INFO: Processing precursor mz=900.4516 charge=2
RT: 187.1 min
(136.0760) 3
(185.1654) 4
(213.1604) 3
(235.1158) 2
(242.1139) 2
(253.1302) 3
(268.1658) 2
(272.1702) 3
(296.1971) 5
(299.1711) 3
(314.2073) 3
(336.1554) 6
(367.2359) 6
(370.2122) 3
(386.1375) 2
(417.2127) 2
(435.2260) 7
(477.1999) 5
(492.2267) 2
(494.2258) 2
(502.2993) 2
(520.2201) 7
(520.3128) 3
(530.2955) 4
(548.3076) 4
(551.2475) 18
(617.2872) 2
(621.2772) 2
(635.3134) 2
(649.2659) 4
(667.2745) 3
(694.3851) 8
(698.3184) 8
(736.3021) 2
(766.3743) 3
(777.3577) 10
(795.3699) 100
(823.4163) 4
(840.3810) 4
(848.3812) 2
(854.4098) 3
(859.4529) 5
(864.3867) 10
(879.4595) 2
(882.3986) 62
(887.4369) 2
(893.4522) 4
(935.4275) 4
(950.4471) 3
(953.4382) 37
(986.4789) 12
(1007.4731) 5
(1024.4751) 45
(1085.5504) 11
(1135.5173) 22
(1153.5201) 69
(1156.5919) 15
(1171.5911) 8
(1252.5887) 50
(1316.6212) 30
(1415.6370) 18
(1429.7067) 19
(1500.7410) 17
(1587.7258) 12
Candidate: VLTAYVEAASPFGW(+31.99)EK
Certainty: highly likely
Formula: C84H122N18O26
Monoisotopic mass: 1798.8778 Da
Neutral mass: 1798.889 Da
Residues whose order the peaks leave open: V1-L2, A4-Y5, W14-K16
Peak assignments:
m/z 494.2258: y3
m/z 551.2475: y4
m/z 698.3184: y5
m/z 795.3699: y6
m/z 882.3986: y7
m/z 953.4382: y8
m/z 1024.4751: y9
m/z 1153.5201: y10
m/z 1252.5887: y11
m/z 1587.7258: y14
m/z 213.1604: b2
m/z 314.2073: b3
m/z 548.3076: b5
m/z 477.1999: y3-NH3
m/z 777.3577: y6-H2O
m/z 864.3867: y7-H2O
m/z 935.4275: y8-H2O
m/z 1135.5173: y10-H2O
m/z 296.1971: b3-H2O
m/z 367.2359: b4-H2O
m/z 530.2955: b5-H2O
m/z 185.1654: a2
m/z 520.3128: a5
m/z 336.1554: internal-TAY
m/z 435.2260: internal-TAYV
m/z 520.2201: internal-PFGW(+31.99)
m/z 649.2659: internal-PFGW(+31.99)E
m/z 136.0760: immonium Y

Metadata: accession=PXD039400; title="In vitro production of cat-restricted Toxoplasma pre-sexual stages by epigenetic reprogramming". The study covers Homo sapiens and Toxoplasma gondii RH. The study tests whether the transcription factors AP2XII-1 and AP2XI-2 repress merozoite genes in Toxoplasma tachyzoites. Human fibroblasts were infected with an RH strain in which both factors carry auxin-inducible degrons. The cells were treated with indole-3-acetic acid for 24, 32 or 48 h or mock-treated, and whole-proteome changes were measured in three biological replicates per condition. The sample: strain: RH AP2XII-1 mAID / AP2XI-2 mAID; material: infected human foreskin fibroblast cells; genotype: AP2XII-1 and AP2XI-2 conditional double knockdown (auxin-inducible degron); treatment: indole-3-acetic acid (AP2 depletion); time: 48 h; medium: DMEM with 10% fetal bovine serum. The digest was prepared with trypsin. The mass spectrometer used for acquisition was Q Exactive HF.